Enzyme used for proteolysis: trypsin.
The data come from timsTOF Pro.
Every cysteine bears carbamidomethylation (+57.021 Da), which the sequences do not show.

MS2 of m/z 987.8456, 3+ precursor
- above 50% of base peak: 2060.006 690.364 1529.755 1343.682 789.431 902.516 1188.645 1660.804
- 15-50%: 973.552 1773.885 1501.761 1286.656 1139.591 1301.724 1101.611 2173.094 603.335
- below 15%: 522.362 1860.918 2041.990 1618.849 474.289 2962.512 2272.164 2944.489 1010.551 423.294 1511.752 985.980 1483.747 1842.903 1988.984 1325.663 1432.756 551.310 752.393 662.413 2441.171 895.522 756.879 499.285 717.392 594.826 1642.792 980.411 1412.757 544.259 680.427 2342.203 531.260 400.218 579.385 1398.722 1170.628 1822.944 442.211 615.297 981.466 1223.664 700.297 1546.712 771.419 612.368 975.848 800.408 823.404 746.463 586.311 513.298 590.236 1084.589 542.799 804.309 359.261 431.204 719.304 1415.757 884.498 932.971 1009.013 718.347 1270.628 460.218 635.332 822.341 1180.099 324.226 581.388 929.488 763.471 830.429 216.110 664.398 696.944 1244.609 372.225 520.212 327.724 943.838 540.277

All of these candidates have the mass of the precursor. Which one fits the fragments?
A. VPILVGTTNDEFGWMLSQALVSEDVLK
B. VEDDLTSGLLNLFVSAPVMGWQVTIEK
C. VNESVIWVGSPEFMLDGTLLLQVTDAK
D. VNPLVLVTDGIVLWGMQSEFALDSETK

VPILVGTTNDEFGWMLSQALVSEDVLK, candidate A. How many b and y ions does each candidate match? 32 for A, 2 for B, 1 for C and 0 for D.

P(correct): 90%
Competing matches: PVILVGTTNDEFGWMLSQALVSEDVLK (10%)
Explained peaks (best match):
mz,ion
324.226,PIL internal
359.261,y3
400.218,LSQA internal
423.294,b4
460.218,MLSQ internal
474.289,y4
522.362,b5
542.799,y10-NH3^2
551.310,y10^2
579.385,b6
586.311,y5-NH3
594.826,y11^2
603.335,y5
680.427,b7
690.364,y6
763.471,b8-H2O
771.419,y7-H2O
789.431,y7
884.498,y8-H2O
895.522,b9
902.516,y8
973.552,y9
1010.551,b10
1084.589,y10-NH3
1101.611,y10
1139.591,b11
1170.628,y11-H2O
1188.645,y11
1286.656,b12
1301.724,y12
1325.663,b13-H2O
1343.682,b13
1415.757,y13-NH3
1432.756,y13
1501.761,a14
1511.752,b14-H2O
1529.755,b14
1618.849,y14
1642.792,b15-H2O
1660.804,b15
1773.885,b16
1822.944,y16
1842.903,b17-H2O
1860.918,b17
1988.984,b18
2041.990,b19-H2O
2060.006,b19
2173.094,b20
2272.164,b21